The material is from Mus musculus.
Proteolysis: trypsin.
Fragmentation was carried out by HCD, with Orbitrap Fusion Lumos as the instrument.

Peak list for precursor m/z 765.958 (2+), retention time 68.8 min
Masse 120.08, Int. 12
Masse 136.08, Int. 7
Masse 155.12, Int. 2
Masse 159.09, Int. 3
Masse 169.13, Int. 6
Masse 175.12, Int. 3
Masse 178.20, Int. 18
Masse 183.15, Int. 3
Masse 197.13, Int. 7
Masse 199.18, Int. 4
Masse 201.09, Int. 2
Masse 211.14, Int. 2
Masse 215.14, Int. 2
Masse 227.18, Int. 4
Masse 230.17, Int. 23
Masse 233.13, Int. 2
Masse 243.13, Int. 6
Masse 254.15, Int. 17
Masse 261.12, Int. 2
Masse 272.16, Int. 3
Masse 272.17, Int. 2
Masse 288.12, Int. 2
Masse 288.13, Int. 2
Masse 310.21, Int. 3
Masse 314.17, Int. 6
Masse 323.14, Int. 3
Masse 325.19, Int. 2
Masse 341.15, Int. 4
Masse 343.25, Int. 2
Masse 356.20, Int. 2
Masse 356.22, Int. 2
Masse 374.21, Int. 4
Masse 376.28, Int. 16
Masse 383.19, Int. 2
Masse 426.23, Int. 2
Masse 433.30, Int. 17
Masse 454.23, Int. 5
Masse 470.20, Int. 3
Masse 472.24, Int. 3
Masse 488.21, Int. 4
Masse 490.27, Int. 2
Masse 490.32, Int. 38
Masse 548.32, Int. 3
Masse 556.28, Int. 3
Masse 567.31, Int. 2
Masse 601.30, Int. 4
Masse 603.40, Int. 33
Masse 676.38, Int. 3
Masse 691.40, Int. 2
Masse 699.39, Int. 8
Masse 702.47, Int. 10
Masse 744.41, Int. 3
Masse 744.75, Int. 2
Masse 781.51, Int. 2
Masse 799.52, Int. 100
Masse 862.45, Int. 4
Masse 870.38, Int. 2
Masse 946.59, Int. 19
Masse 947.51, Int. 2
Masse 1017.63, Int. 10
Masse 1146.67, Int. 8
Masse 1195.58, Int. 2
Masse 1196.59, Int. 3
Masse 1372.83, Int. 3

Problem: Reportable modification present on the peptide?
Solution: Yes. Modification list: a TMT 6/10/11-plex tag on K13.

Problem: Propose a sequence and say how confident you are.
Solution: GTLIEAFPVLGGK(tmt), probability 0.99

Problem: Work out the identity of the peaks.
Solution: [(799.52, "y6"), (490.32, "y3"), (603.40, "y4"), (230.17, "whole tag"), (946.59, "y7"), (433.30, "y2"), (254.15, "b3-18"), (376.28, "y1"), (120.08, "imm F"), (1017.63, "y8"), (702.47, "y5"), (1146.67, "y9"), (197.13, "internal-PV"), (169.13, "internal-PV-28"), (243.13, "internal-IE"), (314.17, "internal-IEA"), (227.18, "internal-LI"), (199.18, "internal-LI-28"), (272.16, "b3"), (310.21, "internal-PVL"), (1372.83, "y11"), (215.14, "internal-TL"), (356.22, "internal-LIE"), (201.09, "internal-EA"), (567.31, "b6-18")]

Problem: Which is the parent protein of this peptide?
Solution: Tripeptidyl-peptidase 2 (Tpp2, Q64514), residues 716 to 728.

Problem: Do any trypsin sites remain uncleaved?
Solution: Zero missed sites.

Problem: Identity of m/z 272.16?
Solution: The ion b3 gives the peak at m/z 272.16; it corresponds to the first 3 residues (GTL), charge 1+.